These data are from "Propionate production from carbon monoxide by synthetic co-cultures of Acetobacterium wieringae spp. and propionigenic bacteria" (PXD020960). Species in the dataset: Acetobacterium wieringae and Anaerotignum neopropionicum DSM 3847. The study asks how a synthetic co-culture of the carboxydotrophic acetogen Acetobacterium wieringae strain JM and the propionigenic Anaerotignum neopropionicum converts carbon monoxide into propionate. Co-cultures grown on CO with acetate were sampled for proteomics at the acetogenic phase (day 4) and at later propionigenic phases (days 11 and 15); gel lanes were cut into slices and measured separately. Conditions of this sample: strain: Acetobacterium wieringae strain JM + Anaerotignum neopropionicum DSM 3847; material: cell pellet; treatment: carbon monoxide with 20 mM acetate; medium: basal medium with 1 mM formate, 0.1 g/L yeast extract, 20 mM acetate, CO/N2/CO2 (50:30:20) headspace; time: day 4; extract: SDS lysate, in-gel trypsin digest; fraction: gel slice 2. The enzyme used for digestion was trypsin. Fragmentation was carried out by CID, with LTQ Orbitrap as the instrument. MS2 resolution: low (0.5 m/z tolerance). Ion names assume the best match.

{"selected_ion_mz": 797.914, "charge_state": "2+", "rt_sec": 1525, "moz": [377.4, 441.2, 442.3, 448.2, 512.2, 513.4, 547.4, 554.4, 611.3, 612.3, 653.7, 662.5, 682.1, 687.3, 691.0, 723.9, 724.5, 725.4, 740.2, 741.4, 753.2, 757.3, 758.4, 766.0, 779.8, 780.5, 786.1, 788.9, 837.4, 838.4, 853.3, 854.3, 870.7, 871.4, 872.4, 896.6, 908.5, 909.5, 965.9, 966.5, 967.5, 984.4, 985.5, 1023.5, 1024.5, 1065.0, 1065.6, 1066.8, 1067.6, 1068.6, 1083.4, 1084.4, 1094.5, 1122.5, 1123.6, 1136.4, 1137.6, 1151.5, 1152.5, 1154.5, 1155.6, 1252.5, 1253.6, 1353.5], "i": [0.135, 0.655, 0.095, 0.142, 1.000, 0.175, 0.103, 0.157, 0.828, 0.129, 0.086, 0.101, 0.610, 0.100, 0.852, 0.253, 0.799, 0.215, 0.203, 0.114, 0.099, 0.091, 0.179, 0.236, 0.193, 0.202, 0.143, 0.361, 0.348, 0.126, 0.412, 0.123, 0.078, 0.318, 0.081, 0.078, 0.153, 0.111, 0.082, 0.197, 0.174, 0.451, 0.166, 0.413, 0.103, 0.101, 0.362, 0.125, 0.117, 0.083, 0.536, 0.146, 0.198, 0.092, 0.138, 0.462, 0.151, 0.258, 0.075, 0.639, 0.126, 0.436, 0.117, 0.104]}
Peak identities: 441.2 -> y3, 512.2 -> y4, 611.3 -> y5, 837.4 -> y7, 908.5 -> y8, 1023.5 -> y9, 1094.5 -> y10, 1151.5 -> y11, 1252.5 -> y12, 691.0 -> y13++, 687.3 -> b7, 758.4 -> b8, 871.4 -> b9, 984.4 -> b10, 1083.4 -> b11, 1154.5 -> b12, 740.2 -> b8-H2O, 966.5 -> b10-H2O, 1065.6 -> b11-H2O, 788.9 -> prec-H2O++, 442.3 -> y3 isotope, 513.4 -> y4 isotope, 612.3 -> y5 isotope, 838.4 -> y7 isotope, 872.4 -> b9 isotope, 909.5 -> y8 isotope, 985.5 -> b10 isotope, 1024.5 -> y9 isotope, 1066.8 -> b11-H2O isotope, 1084.4 -> b11 isotope, 1152.5 -> y11 isotope, 1155.6 -> b12 isotope, 1253.6 -> y12 isotope
Proposed sequence: TIQTGADAIIVAM[+15.9949]M[+15.9949]K (0.99)
Mods: oxidation on M13 and oxidation on M14 | Molecular formula: C67H119N17O23S2 | Intensity explained: 63% | Bonds covered: 11 of 14 | Protein: R-phenyllactate dehydratase beta subunit (fldC, A0A136WEH2) | Location: 311-325 | Organism: Anaerotignum neopropionicum | Stretches of unproven order: T1-I2, M13-K15